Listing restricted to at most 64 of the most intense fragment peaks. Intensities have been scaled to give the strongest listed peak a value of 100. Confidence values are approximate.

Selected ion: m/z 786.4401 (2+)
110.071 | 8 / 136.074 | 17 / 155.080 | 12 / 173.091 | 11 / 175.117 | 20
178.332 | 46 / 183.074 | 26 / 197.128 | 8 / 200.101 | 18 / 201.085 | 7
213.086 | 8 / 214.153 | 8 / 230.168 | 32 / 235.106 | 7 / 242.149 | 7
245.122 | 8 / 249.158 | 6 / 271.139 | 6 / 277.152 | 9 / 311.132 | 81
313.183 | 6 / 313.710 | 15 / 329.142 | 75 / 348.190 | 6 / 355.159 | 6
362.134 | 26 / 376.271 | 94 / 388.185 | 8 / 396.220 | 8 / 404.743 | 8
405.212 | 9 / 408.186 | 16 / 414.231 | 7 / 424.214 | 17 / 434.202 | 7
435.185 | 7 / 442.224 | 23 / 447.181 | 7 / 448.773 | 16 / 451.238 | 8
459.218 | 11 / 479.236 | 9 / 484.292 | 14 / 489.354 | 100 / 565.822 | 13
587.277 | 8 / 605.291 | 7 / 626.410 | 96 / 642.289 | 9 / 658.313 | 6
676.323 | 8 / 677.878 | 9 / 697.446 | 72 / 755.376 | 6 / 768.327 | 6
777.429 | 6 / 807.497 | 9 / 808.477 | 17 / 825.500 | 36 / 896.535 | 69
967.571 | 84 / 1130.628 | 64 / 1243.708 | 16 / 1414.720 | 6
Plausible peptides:
- EAQLYAAQAHLK[+229.1629] | confident, 99%
Modifications: a TMT 6/10/11-plex tag on K12
Chemical formula: C68[13C]4H115N18[15N]O20
Calculated monoisotopic mass: 1570.8670 Da
Explained intensity: 80%
Cleavages seen: 10 of 11
Organism: Homo sapiens
Order taken from the database: E1-A2
Fragment assignments: imm. H = 110.071; imm. Y = 136.074; a2 = 173.091; b2-H2O = 183.074; internal AQ = 200.101; b2 = 201.085; internal QL-CO = 214.153; tag ion = 230.168; internal YA = 235.106; internal QL = 242.149; internal LY-CO = 249.158; internal AAQ = 271.139; internal LY = 277.152; b3-H2O = 311.132; internal AQL = 313.183; b3 = 329.142; internal LYA = 348.190; y1 = 376.271; a4 = 414.231; b4-H2O = 424.214; b4 = 442.224; y6(2+) = 448.773; y7(2+) = 484.292; y2 = 489.354; y8(2+) = 565.822; b5-H2O = 587.277; b5 = 605.291; y3 = 626.410; b6-H2O = 658.313; b6 = 676.323; y10-NH3(2+) = 677.878; y4 = 697.446; prec-H2O(2+) = 777.429; y5-NH3 = 808.477; y5 = 825.500; y6 = 896.535; y7 = 967.571; y8 = 1130.628; y9 = 1243.708

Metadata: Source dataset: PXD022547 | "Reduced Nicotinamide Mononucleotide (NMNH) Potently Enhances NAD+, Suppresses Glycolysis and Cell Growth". organism=Homo sapiens. Proteolytic enzyme: trypsin. Spectra were acquired by HCD fragmentation; the instrument was Orbitrap Fusion Lumos.